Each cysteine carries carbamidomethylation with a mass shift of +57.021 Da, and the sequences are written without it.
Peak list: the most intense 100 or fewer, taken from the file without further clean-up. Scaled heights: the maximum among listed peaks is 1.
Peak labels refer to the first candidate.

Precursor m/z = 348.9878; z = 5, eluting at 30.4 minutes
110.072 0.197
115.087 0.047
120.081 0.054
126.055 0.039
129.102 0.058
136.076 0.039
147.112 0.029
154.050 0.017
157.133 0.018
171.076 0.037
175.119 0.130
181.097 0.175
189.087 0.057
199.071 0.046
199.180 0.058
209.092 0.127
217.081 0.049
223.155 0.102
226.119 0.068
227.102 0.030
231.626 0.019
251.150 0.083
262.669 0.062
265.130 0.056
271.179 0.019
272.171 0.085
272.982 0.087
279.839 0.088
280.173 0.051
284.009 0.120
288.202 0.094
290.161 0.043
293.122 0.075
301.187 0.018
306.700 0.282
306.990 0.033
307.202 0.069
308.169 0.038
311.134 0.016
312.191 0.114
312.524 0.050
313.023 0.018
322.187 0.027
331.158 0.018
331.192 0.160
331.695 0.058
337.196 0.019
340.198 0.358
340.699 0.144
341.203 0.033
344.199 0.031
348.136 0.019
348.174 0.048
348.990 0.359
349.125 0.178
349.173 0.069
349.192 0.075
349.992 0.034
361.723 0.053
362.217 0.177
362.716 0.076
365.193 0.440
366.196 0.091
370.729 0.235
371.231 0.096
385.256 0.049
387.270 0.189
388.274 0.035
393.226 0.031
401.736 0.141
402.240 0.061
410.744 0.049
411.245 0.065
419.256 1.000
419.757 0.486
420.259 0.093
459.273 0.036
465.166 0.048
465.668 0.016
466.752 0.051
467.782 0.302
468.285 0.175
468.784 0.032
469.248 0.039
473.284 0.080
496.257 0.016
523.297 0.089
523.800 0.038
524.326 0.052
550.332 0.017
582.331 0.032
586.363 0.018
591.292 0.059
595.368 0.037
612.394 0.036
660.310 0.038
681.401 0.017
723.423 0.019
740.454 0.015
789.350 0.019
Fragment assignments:
* 175.119 = y1+ +R
* 272.171 = y2+ +P
* 271.179 = y4++ +LR
* 612.394 = y5+ +A
* 306.700 = y5++
* 740.454 = y6+ +Q
* 370.729 = y6++
* 419.256 = y7++ +P
* 279.839 = y7+++
* 467.782 = y8++ +P
* 312.191 = y8+++
* 251.150 = b2+ +HI
* 308.169 = b3+ +G
* 365.193 = b4+ +G
* 231.626 = b5++ +P
* 591.292 = b6+ +E
* 411.245 = y3-NH3+
* 524.326 = y4-NH3+
* 262.669 = y4-NH3++
* 595.368 = y5-NH3+
* 723.423 = y6-NH3+
* 362.217 = y6-NH3++
* 410.744 = y7-NH3++
* 459.273 = y8-NH3++
* 523.297 = y9-H2O++
* 290.161 = b3-H2O+
* 660.310 = b7-H2O+
* 789.350 = b8-H2O+
* 223.155 = a2+
* 337.196 = a4+
* 348.990 = precursor^5
* 189.087 = int(ES-CO)
* 199.071 = int(ES-H2O)
* 209.092 = int(PE-H2O)
* 217.081 = int(ES)
* 226.119 = int(PQ)
* 227.102 = int(PE)
* 110.072 = immonium H
* 280.173 = y7+++ isotope
* 307.202 = y5++ isotope
* 312.524 = y8+++ isotope
* 349.192 = precursor^5 isotope
* 362.716 = y6-NH3++ isotope
* 366.196 = b4+ isotope
* 371.231 = y6++ isotope
* 419.757 = y7++ isotope
* 420.259 = y7++ 2nd isotope
* 468.285 = y8++ isotope
* 468.784 = y8++ 2nd isotope
* 523.800 = y9-H2O++ isotope
Proposed sequence: HIGGPESEPPQALRPR (0.99)
Theoretical neutral mass: 1739.9067 Da | Precursor error: -2.3 ppm | Source protein: Chloride channel CLIC-like protein 1 (CLCC1, Q96S66) | Position in protein: 362-377 | Organism: Homo sapiens | Order not fixed by the main ion series: H1-I2, S7-E8, L13-R14

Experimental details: This one is from Homo sapiens. Enzyme used for proteolysis: trypsin. Peptide fragmentation: HCD.